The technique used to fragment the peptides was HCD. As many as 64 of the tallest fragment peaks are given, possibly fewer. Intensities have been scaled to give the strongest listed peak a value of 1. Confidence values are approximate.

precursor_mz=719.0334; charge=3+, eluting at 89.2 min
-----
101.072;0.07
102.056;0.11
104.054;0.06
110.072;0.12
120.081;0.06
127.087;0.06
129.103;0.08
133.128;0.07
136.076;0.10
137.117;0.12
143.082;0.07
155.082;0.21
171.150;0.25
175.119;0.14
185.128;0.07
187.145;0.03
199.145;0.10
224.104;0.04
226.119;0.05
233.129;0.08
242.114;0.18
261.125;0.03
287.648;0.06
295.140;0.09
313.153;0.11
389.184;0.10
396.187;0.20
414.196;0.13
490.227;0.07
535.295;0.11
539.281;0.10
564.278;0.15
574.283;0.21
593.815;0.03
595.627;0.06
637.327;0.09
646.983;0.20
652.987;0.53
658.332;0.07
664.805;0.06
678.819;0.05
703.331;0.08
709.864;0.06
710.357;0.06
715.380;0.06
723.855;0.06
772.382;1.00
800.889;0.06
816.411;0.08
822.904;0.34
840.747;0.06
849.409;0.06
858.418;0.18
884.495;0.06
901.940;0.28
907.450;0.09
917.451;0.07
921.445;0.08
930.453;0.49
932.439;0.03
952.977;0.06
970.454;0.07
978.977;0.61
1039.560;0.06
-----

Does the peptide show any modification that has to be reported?
No, there is none to report.

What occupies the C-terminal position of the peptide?
The residue is arginine (R).

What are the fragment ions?
y1	175.119
y6	715.380
y11++	593.815
y12++	658.332
y13++	723.855
y14++	772.382
y15++	822.904
y16++	858.418
y17++	901.940
y18++	930.453
y19++	978.977
y19+++	652.987
b2	199.145
y16-H2O++	849.409
y18-H2O++	921.445
y19-NH3++	970.454
a2	171.150
PG-CO internal	127.087
PG internal	155.082
IA internal	185.128
PGS-H2O internal	224.104
PGS internal	242.114
PGSA internal	313.153
PGSAT internal	414.196
immonium E	102.056
immonium M	104.054

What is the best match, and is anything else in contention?
VVPGSATPMETGIAETPEGRR
Certainty: 99%